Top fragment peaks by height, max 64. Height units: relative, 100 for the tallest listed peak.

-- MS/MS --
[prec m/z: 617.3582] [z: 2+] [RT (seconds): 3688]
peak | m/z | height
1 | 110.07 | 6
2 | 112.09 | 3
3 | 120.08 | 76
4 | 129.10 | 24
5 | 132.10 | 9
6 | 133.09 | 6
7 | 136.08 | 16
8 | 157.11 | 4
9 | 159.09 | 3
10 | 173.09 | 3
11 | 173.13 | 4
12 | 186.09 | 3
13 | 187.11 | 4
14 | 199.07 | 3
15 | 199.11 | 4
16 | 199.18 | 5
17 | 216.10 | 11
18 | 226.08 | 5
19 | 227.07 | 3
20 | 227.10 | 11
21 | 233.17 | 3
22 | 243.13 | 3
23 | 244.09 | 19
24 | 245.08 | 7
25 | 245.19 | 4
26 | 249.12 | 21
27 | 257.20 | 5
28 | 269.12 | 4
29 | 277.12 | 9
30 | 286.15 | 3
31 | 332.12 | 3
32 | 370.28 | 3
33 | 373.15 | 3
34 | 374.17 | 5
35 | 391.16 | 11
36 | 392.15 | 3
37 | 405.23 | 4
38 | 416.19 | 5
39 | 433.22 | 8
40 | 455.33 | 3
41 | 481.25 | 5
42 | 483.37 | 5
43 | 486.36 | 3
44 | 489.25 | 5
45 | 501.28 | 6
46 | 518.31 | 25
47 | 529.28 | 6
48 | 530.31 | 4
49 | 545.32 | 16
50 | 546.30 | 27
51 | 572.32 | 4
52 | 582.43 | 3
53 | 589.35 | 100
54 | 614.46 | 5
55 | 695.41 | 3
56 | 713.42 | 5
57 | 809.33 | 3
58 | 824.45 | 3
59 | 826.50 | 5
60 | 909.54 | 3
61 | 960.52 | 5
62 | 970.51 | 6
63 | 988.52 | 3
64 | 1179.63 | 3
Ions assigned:
ion	m/z
y1	132.10
y2	245.19
y4	486.36
y5	614.46
b2	277.12
b3	392.15
a2	249.12
int. KKL	370.28
int. KKLL	483.37
imm F	120.08
Proposed sequence: FEDEVKKLLL
Confidence in the match: very likely
Alternatives: KKIVFEDELL - long shot
More than one sequence is compatible with the scan.
Precursor mass error: +0.2 ppm; Matched intensity: 24%; Backbone bonds with an ion: 6 of 9; Protein's organism: Homo sapiens; Observed mass: 1232.702 Da; Order not shown by the fragments: F1-E2, E4-V5, K7-L8

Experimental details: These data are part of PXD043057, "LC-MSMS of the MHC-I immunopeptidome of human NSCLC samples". The sample was prepared from Homo sapiens. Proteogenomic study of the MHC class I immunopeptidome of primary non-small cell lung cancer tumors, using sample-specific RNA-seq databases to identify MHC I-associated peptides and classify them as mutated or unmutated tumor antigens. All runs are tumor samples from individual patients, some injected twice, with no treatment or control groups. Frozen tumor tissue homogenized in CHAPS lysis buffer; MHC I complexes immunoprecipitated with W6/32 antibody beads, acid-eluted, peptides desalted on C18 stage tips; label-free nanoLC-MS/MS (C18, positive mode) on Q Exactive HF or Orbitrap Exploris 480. The peptides were measured without protease digestion.